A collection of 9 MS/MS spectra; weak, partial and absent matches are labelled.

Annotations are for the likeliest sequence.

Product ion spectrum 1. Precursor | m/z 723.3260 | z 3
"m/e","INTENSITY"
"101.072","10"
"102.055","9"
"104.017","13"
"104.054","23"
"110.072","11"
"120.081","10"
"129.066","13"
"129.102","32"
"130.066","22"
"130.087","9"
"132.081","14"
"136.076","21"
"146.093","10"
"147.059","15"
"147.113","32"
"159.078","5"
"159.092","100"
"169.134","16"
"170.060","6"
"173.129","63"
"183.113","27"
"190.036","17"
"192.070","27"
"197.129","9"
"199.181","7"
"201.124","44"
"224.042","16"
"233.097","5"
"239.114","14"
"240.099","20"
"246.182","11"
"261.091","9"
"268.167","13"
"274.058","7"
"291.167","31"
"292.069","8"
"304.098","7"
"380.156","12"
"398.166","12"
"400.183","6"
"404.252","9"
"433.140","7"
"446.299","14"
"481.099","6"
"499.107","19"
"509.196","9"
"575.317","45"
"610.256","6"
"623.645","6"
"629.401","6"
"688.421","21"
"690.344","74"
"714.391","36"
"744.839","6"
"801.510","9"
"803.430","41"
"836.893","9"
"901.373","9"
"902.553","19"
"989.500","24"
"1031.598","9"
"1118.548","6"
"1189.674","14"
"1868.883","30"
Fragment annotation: 147.113: y1, 291.167: y3, 404.252: y4, 575.317: y6, 690.344: y7, 803.430: y8, 989.500: y9, 1118.548: y10, 201.124: b2, 129.102: y1-18, 130.087: y1-17, 183.113: b2-18, 901.373: b8-18, 173.129: a2, 233.097: int TM, 261.091: int ME, 304.098: int C[+71.0371]E, 400.183: int IDGN, 433.140: int C[+71.0371]EE, 102.055: imm(E), 104.054: imm(M), 159.092: imm(W)
Ranked matches:
  TVC[+71.0371]EENATMEWIDGNIGSK (prob. 90%)

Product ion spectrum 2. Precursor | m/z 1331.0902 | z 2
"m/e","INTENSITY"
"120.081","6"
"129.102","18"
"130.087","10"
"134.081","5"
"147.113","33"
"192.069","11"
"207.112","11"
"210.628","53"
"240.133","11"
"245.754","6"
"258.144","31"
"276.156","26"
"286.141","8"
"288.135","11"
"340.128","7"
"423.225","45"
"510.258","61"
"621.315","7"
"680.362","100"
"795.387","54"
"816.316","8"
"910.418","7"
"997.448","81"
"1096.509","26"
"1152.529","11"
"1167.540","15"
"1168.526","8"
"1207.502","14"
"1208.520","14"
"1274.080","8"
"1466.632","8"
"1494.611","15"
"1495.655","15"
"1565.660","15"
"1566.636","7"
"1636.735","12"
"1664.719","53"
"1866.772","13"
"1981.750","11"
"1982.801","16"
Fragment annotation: 147.113: y1, 276.156: y2, 423.225: y3, 510.258: y4, 680.362: y6, 795.387: y7, 910.418: y8, 997.448: y9, 1096.509: y10, 1167.540: y11, 1207.502: b10, 1494.611: b12, 1565.660: b13, 1664.719: b14, 1866.772: b16, 129.102: y1-18, 130.087: y1-17, 258.144: y2-18, 1466.632: a12, 1636.735: a14, 286.141: int DGL, 288.135: int C[+71.0371]L, 120.081: imm(F)
Ranked matches:
  DQDGNRETYQC[+71.0371]LAVSDDGLSFEK (prob. 90%)

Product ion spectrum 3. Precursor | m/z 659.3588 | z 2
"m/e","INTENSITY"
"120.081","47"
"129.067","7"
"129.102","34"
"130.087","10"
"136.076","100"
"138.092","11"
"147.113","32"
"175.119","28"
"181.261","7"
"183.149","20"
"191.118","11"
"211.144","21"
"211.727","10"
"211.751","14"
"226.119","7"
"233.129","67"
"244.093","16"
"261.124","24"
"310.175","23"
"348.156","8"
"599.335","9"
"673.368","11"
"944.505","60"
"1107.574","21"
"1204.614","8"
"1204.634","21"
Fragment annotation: 147.113: y1, 310.175: y2, 673.368: y5, 944.505: y8, 1107.574: y9, 1204.634: y10, 211.144: b2, 129.102: y1-18, 130.087: y1-17, 183.149: a2, 233.129: int PY-28, 261.124: int PY, 348.156: int PYS, 136.076: imm(Y)
Ranked matches:
  IPYSALSYLYK (prob. 99%)
Precursor error: +1.1 ppm | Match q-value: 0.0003 | Residues the ladder does not order: S4-L6, S7-L9

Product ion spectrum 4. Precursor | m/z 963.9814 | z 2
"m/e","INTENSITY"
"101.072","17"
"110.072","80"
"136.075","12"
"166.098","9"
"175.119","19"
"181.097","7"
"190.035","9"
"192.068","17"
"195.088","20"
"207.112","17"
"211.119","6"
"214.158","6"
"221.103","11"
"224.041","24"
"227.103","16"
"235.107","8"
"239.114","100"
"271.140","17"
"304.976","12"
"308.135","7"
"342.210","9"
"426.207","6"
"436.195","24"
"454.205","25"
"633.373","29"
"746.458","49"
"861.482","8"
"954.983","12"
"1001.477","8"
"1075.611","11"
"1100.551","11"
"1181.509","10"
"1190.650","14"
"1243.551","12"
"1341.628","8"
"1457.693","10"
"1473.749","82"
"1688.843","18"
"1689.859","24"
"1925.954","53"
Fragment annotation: 175.119: y1, 633.373: y5, 746.458: y6, 861.482: y7, 1075.611: y9, 1190.650: y10, 1473.749: y13, 1688.843: y15, 239.114: b2, 454.205: b4, 1181.509: b11, 221.103: b2-18, 308.135: b3-18, 436.195: b4-18, 211.119: a2, 426.207: a4, 954.983: precursor-18^2+, 101.072: imm(Q), 110.072: imm(H), 1689.859: y15 isotope
Ranked matches:
  HTSQPADDTLDIPTFLR (prob. 99%)
Precursor error: -0.0 ppm | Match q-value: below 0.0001 | Residues the ladder does not order: H1-T2, S3-Q4, P5-D7, T9-L10, P13-L16

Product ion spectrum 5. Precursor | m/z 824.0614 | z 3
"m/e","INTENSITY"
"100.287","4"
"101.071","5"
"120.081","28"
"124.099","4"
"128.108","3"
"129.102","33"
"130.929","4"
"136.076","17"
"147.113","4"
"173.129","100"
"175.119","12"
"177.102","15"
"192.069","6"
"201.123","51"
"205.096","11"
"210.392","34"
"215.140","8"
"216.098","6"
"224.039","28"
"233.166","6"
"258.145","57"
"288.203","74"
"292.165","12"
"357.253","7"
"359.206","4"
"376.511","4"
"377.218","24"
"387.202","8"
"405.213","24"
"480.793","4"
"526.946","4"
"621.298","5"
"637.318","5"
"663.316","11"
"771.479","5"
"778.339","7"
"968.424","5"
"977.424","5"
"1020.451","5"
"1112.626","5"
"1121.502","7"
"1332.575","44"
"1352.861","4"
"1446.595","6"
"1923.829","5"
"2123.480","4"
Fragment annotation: 175.119: y1, 288.203: y2, 663.316: y5, 778.339: y6, 1020.451: y8, 1121.502: y9, 1332.575: y11, 201.123: b2, 258.145: b3, 405.213: b4, 968.424: y17-17^2+, 387.202: b4-18, 173.129: a2, 377.218: a4, 177.102: int GF-28, 205.096: int GF, 216.098: int NT, 292.165: int YK, 101.071: imm(Q), 120.081: imm(F), 136.076: imm(Y)
Ranked matches:
  SIGFIGGTYKNPNTNQDEMDIR (prob. 90%)
Precursor error: +1.2 ppm | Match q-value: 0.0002 | Residues the ladder does not order: S1-I2, I5-N11, P12-N13, N15-Q16, E18-D20

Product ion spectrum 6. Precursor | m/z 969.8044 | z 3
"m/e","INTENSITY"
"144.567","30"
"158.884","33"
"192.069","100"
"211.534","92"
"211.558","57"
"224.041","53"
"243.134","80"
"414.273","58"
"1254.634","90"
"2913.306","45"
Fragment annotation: 414.273: y4, 1254.634: y13, 243.134: b2
Ranked matches:
  IETEGANPAEQKQEQPAASEAAENPVAK (prob. 60%)

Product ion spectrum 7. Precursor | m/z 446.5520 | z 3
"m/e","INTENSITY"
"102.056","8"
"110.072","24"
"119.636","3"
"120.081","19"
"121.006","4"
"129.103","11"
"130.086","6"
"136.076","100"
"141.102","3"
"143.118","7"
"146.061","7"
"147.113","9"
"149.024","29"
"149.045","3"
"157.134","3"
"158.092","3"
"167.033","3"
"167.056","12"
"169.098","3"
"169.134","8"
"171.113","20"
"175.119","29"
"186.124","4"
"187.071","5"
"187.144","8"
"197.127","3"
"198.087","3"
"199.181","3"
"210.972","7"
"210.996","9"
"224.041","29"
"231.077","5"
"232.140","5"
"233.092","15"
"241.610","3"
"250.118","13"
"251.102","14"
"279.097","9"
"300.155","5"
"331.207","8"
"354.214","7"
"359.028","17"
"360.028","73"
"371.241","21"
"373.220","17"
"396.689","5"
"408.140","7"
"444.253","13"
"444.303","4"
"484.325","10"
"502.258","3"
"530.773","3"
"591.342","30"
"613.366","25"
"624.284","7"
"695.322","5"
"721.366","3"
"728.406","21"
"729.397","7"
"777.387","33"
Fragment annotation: 175.119: y1, 232.140: y2, 331.207: y3, 728.406: y6, 502.258: y8^2+, 530.773: y9^2+, 158.092: y1-17, 250.118: a2, 110.072: imm(H), 120.081: imm(F), 136.076: imm(Y)
Ranked matches:
  NYGC[+71.0371]THFIVGR (prob. 90%)

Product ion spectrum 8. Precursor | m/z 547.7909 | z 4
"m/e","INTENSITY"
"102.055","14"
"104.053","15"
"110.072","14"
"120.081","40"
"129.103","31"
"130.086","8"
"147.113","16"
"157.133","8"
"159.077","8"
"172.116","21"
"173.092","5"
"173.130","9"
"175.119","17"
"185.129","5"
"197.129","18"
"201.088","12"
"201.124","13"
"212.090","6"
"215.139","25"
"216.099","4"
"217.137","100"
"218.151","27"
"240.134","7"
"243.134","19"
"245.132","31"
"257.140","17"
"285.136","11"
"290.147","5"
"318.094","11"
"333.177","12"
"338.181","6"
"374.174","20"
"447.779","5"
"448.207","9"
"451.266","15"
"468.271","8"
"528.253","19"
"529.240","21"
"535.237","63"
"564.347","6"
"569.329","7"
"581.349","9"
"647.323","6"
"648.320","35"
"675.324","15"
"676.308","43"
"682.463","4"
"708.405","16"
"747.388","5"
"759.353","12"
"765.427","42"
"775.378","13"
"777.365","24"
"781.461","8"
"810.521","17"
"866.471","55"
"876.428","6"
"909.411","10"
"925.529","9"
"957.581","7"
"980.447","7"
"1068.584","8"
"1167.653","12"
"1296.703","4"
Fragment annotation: 147.113: y1, 218.151: y2, 333.177: y3, 448.207: y4, 535.237: y5, 648.320: y6, 777.365: y7, 876.428: y8, 245.132: b2, 374.174: b3, 129.103: y1-18, 130.086: y1-17, 201.124: y2-17, 759.353: y7-18, 217.137: a2, 318.094: int SDD, 569.329: int PKIET, 102.055: imm(E), 104.053: imm(M)
Ranked matches:
  MIEIEKPKIETVEISDDAK (prob. 99%)
Precursor error: +0.0 ppm | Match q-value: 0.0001 | Residues the ladder does not order: M1-I2, I4-T11

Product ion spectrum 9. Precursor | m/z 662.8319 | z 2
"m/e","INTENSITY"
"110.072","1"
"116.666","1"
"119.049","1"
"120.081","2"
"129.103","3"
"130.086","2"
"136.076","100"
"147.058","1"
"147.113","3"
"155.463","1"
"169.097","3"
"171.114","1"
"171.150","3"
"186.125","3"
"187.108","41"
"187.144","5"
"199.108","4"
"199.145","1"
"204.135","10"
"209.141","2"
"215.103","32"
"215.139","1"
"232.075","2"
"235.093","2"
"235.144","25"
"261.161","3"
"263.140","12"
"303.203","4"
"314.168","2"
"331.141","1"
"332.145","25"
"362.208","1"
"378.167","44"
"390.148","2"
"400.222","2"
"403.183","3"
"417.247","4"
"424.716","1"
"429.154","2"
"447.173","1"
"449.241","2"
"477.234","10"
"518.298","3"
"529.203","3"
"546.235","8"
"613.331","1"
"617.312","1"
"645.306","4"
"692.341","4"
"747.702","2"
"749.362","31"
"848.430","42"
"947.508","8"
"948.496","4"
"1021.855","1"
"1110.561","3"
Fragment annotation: 147.113: y1, 204.135: y2, 303.203: y3, 417.247: y4, 518.298: y5, 692.341: y6, 749.362: y7, 848.430: y8, 424.716: y8^2+, 1110.561: y10, 215.103: b2, 378.167: b3, 477.234: b4, 129.103: y1-18, 130.086: y1-17, 186.125: y2-18, 400.222: y4-17, 187.108: a2, 449.241: a4, 171.150: int VV-28, 199.145: int VV, 232.075: int GC[+71.0371], 235.144: int VY-28, 263.140: int VY, 362.208: int VYV, 136.076: imm(Y)
Ranked matches:
  DVYVVGC[+71.0371]TNVGK (prob. 90%)

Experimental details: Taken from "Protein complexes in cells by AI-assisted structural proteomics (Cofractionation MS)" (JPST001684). Sample species: Bacillus subtilis subsp. subtilis str. 168. The digest was prepared with trypsin. Data were collected on Q Exactive.